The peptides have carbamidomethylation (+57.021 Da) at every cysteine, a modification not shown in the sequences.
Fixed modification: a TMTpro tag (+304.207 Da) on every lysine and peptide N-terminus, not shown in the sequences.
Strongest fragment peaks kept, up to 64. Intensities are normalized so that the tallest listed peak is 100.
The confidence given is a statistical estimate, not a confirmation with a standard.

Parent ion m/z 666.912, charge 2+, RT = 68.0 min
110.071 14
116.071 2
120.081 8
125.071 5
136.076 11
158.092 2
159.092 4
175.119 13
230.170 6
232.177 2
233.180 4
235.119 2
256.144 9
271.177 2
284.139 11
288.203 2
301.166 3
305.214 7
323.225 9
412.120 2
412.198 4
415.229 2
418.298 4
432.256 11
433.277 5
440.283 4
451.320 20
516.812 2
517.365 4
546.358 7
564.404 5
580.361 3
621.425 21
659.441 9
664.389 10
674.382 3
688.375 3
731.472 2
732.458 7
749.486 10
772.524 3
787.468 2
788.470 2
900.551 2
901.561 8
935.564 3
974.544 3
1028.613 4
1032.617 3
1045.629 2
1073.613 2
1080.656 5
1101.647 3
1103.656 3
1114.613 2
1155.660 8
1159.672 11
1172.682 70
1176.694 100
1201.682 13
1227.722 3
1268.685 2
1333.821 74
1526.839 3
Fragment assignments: y1 at 175.119, y2 at 288.203, y4 at 432.256, y6 at 674.382, y7 at 787.468, y8 at 900.551, b1 at 433.277, b2 at 546.358, b3 at 659.441, b4 at 772.524, b5 at 901.561, b7 at 1045.629, y1-17 at 158.092, y2-17 at 271.177, y4-17 at 415.229, intact tag at 305.214
Proposed sequence: QLLLEGSLR (fairly high, 90%)
Theoretical neutral mass: 1331.8097 Da; Share of listed intensity explained: 14%; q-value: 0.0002; Neutral mass: 1331.809 Da

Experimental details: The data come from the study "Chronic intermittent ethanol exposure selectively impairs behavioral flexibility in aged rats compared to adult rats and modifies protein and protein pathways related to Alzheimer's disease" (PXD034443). The sample was prepared from Rattus norvegicus. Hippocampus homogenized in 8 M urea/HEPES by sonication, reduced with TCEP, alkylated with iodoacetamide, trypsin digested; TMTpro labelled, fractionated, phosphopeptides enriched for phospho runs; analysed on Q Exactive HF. Conditions of this sample: material: hippocampus; time: aged (70 weeks old at start); tmt mix: ethanol gavage and water gavage rats; fraction: 8. The peptides result from digestion with trypsin. Mass spectrometer: Q Exactive HF.